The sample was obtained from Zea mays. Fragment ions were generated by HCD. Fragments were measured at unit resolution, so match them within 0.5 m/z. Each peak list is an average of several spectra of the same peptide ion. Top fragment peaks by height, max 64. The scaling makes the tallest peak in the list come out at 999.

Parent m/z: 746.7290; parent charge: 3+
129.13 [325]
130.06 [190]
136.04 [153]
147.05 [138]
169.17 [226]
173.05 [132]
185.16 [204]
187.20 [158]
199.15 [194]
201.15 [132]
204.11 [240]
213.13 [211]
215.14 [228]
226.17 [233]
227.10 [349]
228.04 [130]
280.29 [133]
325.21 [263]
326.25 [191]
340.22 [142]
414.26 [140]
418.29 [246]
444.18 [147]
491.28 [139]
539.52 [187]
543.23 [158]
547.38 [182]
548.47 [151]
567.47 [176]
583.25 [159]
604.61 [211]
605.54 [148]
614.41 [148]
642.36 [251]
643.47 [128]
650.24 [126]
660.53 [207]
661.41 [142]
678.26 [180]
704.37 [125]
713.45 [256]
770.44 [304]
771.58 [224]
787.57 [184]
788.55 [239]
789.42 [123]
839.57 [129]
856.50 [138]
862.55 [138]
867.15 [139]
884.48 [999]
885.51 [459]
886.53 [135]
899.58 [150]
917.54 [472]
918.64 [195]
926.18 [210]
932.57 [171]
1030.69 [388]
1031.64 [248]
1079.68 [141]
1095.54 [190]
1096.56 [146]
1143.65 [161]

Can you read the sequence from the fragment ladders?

From precursor m/z 746.7290 and charge 3+, the neutral mass comes to 2237.165 Da.

Here is the y series, read from the C-terminus and starting from water plus a proton (19.018):
y1 147.05: +128.03 = K/Q
y2 204.11: +57.06 = G
y4 418.29: +214.18 = a gap that fits D + V, or L/I + T (order open)
y5 547.38: +129.09 = E
y6 660.53: +113.15 = L/I
y7 788.55: +128.02 = K/Q
y8 917.54: +128.99 = E
y9 1030.69: +113.15 = L/I
y10 1143.65: +112.96 = L/I
The whole peptide (MH+) lies 1094.52 above the last y ion, matching a gap, left open

b series read N-terminus first; origin at a proton (1.007):
b(n) 444.18: +443.17 = a gap, left open
b(n) 543.23: +99.05 = V
b(n) 642.36: +99.13 = V
b(n) 713.45: +71.09 = A
b(n) 770.44: +56.99 = G
b(n) 884.48: +114.04 = N
b(n) 1095.54: +211.06 = a gap that fits N + P (order open)

That gives [gap 443.17]VVAGN[gap 211.06]LLE(K/Q)LE[gap 214.18]G(K/Q); these steps do not settle the rest. L = Leu or Ile.

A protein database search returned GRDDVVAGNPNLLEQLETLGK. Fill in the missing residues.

GRDD weighs 443.176, for the gap of 443.17.
PN weighs 211.096, for the gap of 211.06.
TL weighs 214.132, for the gap of 214.18.
Peptide mass: 2237.165 Da (calculated).

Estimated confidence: 99%
Identified fragments: y1 (147.05) | y2 (204.11) | y4 (418.29) | y5 (547.38) | y6 (660.53) | y7 (788.55) | y8 (917.54) | y9 (1030.69) | y10 (1143.65) | y12^2 (678.26) | b4 (444.18) | b5 (543.23) | b6 (642.36) | b7 (713.45) | b8 (770.44) | b9 (884.48) | b10^2 (491.28) | b11 (1095.54) | y1-H2O (129.13) | y2-NH3 (187.20) | y8-H2O (899.58) | a6 (614.41) | a9 (856.50) | b6 iso1 (643.47) | y7 iso1 (789.42) | b9 iso1 (885.51) | y8 iso1 (918.64) | y9 iso1 (1031.64) | b11 iso1 (1096.56)